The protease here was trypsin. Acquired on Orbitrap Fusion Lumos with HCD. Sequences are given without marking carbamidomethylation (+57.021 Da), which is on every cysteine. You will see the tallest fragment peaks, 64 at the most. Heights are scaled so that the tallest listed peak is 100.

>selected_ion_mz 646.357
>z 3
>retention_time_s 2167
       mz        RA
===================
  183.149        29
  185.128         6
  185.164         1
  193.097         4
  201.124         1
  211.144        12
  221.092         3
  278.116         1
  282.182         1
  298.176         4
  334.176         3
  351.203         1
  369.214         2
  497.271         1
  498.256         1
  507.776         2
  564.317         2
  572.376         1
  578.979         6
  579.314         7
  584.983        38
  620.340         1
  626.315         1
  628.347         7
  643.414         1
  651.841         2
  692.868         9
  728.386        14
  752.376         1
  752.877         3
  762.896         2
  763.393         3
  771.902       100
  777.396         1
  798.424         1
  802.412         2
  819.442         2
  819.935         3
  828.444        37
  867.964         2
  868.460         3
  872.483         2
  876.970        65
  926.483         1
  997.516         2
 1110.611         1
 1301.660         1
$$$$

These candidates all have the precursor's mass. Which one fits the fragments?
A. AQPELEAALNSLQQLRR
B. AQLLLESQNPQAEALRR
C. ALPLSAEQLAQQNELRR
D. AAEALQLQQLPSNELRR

C; ALPLSAEQLAQQNELRR. Number of matched b and y ions: 0 for A, 1 for B, 10 for C and 0 for D.

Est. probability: 0.99
Explained peaks: int LP-CO 183.149, b2 185.128, int LS 201.124, int LP 211.144, b3 282.182, int PLS 298.176, int PLSA 369.214, int PLSAE 498.256, y8^2+ 507.776, y9^2+ 564.317, y15^3+ 584.983, int PLSAEQ 626.315, y10^2+ 628.347, y11^2+ 692.868, y12^2+ 728.386, y13-H2O^2+ 762.896, y13-NH3^2+ 763.393, y13^2+ 771.902, y6-NH3 798.424, y14-H2O^2+ 819.442, y14-NH3^2+ 819.935, y14^2+ 828.444, y15-H2O^2+ 867.964, y15-NH3^2+ 868.460, y15^2+ 876.970, y7-NH3 926.483, y8-NH3 997.516, y9-NH3 1110.611